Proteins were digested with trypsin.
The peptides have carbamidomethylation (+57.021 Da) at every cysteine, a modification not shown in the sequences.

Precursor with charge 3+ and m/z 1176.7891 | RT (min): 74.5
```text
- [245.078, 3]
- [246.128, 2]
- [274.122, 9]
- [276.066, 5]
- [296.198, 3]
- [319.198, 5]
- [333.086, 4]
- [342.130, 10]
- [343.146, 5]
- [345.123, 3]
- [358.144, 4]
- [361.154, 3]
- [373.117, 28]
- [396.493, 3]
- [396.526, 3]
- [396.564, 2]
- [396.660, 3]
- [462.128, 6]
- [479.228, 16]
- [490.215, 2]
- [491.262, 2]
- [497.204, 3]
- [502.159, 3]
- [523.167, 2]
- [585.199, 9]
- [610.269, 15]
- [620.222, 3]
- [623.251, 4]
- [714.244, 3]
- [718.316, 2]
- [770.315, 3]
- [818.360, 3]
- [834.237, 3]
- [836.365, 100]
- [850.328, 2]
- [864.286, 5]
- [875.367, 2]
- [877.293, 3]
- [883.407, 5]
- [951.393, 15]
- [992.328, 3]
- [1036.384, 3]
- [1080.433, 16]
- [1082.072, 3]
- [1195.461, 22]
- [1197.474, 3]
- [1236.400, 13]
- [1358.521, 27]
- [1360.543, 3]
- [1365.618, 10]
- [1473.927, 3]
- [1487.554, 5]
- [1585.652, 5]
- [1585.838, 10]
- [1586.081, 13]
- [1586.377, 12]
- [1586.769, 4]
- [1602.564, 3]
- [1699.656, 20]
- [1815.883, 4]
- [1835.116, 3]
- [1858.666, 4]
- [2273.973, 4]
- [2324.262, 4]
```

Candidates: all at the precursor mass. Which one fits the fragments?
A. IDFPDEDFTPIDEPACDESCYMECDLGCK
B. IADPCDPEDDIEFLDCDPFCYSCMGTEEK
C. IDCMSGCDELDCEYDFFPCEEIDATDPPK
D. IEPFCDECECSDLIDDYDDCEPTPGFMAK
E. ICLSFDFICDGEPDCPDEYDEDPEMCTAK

The answer is E. The number of matched b and y ions is 1 for A, 0 for B, 0 for C, 0 for D and 14 for E.

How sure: 0.95
Marked peaks: int(DE) = 245.078; a(2) = 246.128; b(2) = 274.122; int(CD) = 276.066; y(3) = 319.198; int(CDG) = 333.086; int(EPD) = 342.130; int(PEM) = 358.144; y(6)-H2O(2+) = 361.154; int(PDC) = 373.117; int(CDGE) = 462.128; y(4) = 479.228; int(SFDF) = 497.204; int(EPDC) = 502.159; int(DEYD) = 523.167; int(PDCPD) = 585.199; y(5) = 610.269; int(PDEYD) = 620.222; int(PDCPDE) = 714.244; b(6)-H2O = 718.316; y(7)-H2O = 818.360; y(7) = 836.365; y(14)(2+) = 850.328; b(7) = 883.407; y(8) = 951.393; y(17)(2+) = 1036.384; y(9) = 1080.433; y(10) = 1195.461; y(11) = 1358.521; y(12) = 1487.554; y(14) = 1699.656